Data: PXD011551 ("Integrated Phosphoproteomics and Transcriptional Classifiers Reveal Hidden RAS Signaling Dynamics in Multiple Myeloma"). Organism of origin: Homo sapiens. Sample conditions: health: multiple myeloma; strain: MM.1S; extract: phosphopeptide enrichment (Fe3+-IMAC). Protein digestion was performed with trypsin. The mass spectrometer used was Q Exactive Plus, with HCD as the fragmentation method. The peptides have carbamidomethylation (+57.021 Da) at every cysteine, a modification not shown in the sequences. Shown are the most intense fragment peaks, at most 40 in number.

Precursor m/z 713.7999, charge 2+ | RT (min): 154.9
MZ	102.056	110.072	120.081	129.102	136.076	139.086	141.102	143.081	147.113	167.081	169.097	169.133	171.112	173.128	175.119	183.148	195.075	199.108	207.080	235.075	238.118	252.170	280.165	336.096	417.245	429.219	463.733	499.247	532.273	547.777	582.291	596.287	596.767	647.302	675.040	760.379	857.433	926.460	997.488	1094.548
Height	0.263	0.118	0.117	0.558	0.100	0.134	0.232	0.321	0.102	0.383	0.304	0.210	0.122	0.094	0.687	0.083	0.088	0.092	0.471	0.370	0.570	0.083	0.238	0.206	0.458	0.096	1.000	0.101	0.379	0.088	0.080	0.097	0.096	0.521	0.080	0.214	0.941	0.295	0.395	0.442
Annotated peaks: {"102.056": "E immonium", "141.102": "internal-PA-CO", "169.097": "internal-PA", "175.119": "y1", "207.080": "a2", "235.075": "b2", "336.096": "internal-PAS[Phospho]", "417.245": "y3", "429.219": "y7 2+", "463.733": "y8-H3PO4 2+", "499.247": "y9-H3PO4 2+", "532.273": "y4", "547.777": "y10-H3PO4 2+", "596.767": "y10 2+", "647.302": "y5", "760.379": "y6", "857.433": "y7", "926.460": "y8-H3PO4", "997.488": "y9-H3PO4", "1094.548": "y10-H3PO4"}
Likeliest peptide: M[Oxidation]SPAS[Phospho]PIDDIER
How sure: secure, 99%
Also possible: nothing close
Formula: C55H92N15O25PS; Monoisotopic mass: 1425.5847 Da; Matched intensity: 67%; Bonds covered: 7 of 11; Species: Homo sapiens